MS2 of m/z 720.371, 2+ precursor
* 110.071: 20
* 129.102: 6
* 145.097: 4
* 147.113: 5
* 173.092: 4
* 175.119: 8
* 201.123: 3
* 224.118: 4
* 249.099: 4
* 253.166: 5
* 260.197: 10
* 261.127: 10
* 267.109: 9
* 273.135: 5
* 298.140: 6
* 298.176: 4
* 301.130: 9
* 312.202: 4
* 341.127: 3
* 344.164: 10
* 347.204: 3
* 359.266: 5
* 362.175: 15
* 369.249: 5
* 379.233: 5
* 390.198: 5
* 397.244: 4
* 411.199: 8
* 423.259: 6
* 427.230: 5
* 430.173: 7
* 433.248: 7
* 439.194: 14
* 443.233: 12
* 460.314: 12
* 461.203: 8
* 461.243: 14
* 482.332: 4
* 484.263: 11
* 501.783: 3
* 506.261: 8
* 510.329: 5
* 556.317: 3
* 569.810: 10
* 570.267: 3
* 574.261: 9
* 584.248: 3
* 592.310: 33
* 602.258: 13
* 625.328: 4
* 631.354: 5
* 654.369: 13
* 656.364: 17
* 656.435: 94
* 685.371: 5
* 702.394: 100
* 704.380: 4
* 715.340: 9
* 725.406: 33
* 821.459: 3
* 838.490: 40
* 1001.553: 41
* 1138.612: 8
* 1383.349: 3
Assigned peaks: y9 (1001.553) | y8 (838.490) | y7 (725.406) | Imm-H (110.071) | b4 (439.194) | b5 (602.258) | y6 (654.369) | y4 (484.263) | y10^2 (569.810) | a5 (574.261) | b6 (715.340) | y1 (175.119) | a4 (411.199) | y10 (1138.612) | internal EHY (430.173) | y11-H2O^2 (625.328) | b2 (173.092) | a2 (145.097) | b5-H2O (584.248) | y3 (347.204) | y8-NH3 (821.459)
Sequence: TAEHYLAGIHATR
Assignment confidence: firm
Calculated monoisotopic mass: 1438.7317 Da; Cleavages seen: 9 of 12; Neutral mass: 1438.727 Da; Termini: one end was not made by the enzyme; Residues the ladder does not order: T1-A2, G8-I9, A11-T12

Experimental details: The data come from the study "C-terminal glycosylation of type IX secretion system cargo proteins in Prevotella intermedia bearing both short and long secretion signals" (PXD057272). The sample is from Prevotella intermedia ATCC 25611 = DSM 20706. The sample: strain: ATCC 25611; medium: brain-heart infusion and tryptic soy broth with hemin, vitamin K and cysteine; time: 24 h growth. The proteins underwent trypsin digestion. The mass spectrometer was Orbitrap Fusion Lumos.